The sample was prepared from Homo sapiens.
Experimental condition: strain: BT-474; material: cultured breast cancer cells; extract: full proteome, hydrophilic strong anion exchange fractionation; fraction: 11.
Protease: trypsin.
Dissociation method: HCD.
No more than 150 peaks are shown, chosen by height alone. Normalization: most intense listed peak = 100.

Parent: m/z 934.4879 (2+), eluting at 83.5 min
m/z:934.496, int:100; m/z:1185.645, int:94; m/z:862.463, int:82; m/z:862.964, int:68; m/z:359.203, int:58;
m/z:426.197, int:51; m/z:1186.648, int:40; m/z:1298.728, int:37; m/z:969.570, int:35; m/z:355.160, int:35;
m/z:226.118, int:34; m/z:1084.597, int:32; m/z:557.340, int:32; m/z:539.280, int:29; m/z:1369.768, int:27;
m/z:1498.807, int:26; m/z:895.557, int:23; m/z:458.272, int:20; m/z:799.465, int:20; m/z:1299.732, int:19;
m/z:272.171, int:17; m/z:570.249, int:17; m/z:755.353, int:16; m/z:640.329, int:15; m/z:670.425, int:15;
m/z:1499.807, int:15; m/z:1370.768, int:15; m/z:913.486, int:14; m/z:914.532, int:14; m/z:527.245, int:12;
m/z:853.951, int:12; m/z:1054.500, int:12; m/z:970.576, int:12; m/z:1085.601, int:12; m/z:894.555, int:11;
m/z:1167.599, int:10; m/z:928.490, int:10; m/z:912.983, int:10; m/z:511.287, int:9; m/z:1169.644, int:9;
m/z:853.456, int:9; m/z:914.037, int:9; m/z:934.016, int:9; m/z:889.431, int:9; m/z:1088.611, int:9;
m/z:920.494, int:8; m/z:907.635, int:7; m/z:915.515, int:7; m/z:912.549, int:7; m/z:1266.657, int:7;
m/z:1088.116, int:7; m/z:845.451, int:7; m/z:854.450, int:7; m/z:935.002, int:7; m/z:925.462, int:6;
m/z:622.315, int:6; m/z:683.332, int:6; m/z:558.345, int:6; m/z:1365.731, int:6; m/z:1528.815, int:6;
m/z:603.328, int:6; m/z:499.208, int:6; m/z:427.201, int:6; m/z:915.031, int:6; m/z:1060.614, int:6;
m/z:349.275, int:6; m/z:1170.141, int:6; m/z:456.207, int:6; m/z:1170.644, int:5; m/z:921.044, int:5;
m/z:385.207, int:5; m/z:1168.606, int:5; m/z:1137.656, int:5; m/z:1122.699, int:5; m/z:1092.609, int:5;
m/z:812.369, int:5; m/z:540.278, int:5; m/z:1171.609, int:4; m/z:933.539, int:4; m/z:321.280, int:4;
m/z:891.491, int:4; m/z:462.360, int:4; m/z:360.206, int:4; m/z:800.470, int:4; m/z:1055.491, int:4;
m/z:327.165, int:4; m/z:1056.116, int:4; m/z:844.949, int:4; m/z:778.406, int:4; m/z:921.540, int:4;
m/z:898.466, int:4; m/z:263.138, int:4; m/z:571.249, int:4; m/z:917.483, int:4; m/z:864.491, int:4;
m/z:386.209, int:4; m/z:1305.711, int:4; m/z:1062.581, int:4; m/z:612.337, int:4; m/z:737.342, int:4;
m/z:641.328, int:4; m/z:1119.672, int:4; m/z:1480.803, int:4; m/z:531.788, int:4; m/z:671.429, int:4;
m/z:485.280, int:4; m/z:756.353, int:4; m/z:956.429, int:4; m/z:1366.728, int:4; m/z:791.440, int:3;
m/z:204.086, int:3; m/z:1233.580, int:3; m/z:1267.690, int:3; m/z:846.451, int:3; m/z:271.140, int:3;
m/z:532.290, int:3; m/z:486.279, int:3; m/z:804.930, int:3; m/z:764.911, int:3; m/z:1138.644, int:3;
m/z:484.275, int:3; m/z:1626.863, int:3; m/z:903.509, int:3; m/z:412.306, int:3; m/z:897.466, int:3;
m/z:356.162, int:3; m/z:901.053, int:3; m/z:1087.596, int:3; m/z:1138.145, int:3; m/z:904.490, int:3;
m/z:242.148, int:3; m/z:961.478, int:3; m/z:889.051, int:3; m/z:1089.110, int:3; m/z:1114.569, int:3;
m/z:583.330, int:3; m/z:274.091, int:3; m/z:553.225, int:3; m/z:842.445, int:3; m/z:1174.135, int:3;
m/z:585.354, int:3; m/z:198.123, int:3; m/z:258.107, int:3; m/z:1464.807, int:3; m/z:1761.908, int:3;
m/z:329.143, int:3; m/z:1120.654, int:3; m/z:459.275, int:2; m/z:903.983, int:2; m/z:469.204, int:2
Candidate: [+43.0058]-TPQEAITDGLEIVVSPR [0.99]
Modifications: carbamylation on the N-terminus
Molecular formula: C80H134N22O29
Monoisotopic mass: 1866.9687 Da
Precursor mass error: -4.0 ppm
Backbone bonds with an ion: 15 of 16
Observed mass: 1866.961 Da
Stretches of unproven order: P16-R17
Peak annotations: y2 = 272.171, y3 = 359.203, y4 = 458.272, y5 = 557.340, y6 = 670.425, y7 = 799.465, y8 = 912.549, y9 = 969.570, y10 = 1084.597, y11 = 1185.645, y12 = 1298.728, y13 = 1369.768, y14 = 1498.807, y15 = 1626.863, y16^2 = 862.463, b5 = 570.249, b6 = 683.332, b9 = 956.429, y14-H2O = 1480.803, y15-H2O^2 = 804.930, y16-H2O^2 = 853.456, y16-NH3^2 = 853.951, b5-NH3 = 553.225, prec^2 = 934.496, PQ-CO internal = 198.123, PQ internal = 226.118, QE internal = 258.107, QEA internal = 329.143, PQE internal = 355.160, PQEA internal = 426.197, PQEAI internal = 539.280, PQEAIT internal = 640.329, PQE internal 13C = 356.162, y3 13C = 360.206, PQEA internal 13C = 427.201, y4 13C = 459.275, PQEAI internal 13C = 540.278, y5 13C = 558.345, b5 13C = 571.249, PQEAIT internal 13C = 641.328, y6 13C = 671.429, y7 13C = 800.470, y16-NH3^2 13C = 854.450, y16^2 13C = 862.964, prec^2 13C = 935.002, y9 13C = 970.576, y10 13C = 1085.601, y11 13C = 1186.648, y12 13C = 1299.732, y13 13C = 1370.768, y14 13C = 1499.807